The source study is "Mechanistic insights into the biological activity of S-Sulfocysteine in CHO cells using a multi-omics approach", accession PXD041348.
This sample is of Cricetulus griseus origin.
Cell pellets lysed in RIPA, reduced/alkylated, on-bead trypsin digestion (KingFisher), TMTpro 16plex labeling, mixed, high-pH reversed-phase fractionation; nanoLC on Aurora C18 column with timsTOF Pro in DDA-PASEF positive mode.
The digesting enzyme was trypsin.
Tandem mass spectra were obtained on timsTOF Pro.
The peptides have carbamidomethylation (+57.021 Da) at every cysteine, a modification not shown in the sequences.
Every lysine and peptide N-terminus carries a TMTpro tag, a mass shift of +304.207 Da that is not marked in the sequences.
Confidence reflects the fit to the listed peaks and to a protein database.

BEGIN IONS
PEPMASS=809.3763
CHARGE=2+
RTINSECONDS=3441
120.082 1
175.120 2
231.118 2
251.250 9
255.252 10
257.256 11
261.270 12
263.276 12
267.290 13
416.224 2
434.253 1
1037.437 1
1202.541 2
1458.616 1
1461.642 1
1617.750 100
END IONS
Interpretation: EFSSTACDSGPR - probable, 90%
Modified residues: only the fixed ones | Calculated mass: 1616.7425 Da | Precursor mass error: -2.8 ppm | Matched intensity: 61% | Cleavages seen: 4 of 11 | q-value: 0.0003 | Measured neutral mass: 1616.738 Da | Residues whose order the peaks leave open: S3-D8, S9-P11
What each peak is: y1 = 175.120, y4 = 416.224, y10 = 1037.437, b1 = 434.253, b8 = 1202.541, precursor = 1617.750, F immonium = 120.082